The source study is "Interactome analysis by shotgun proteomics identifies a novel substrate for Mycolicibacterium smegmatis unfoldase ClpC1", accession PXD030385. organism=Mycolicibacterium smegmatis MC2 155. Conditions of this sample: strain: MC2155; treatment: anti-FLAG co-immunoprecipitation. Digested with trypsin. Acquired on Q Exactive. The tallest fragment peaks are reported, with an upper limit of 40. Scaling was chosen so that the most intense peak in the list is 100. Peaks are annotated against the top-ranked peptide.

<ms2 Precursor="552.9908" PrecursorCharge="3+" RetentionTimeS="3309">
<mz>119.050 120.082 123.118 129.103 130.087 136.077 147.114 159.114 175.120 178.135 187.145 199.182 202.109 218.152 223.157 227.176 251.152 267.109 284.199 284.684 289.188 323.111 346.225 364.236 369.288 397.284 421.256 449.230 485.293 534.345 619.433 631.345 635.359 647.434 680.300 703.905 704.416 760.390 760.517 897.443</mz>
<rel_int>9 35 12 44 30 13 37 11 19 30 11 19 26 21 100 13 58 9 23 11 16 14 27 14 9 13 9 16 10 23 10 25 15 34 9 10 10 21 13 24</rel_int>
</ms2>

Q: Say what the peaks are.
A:
147.114: y1 +K
218.152: y2 +A
289.188: y3 +A
631.345: y7
760.390: y8 +E
897.443: y9 +H
449.230: y9^2+
703.905: y14^2+
251.152: b2 +HI
364.236: b3 +L
534.345: b5 +LG
647.434: b6 +L
760.517: b7 +I
635.359: b12^2+
129.103: y1-18
130.087: y1-17
346.225: b3-18
223.157: a2
619.433: a6
199.182: IL-28 internal
227.176: IL internal
267.109: HE internal
284.199: LLG internal
397.284: ILLG internal
421.256: GLIH internal

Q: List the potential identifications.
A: HILLGLIHEGEGVAAK
Est. probability: 99%

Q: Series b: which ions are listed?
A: b2, b3, b5, b6, b7 and b12.

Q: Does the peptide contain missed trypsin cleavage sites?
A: Count: 0.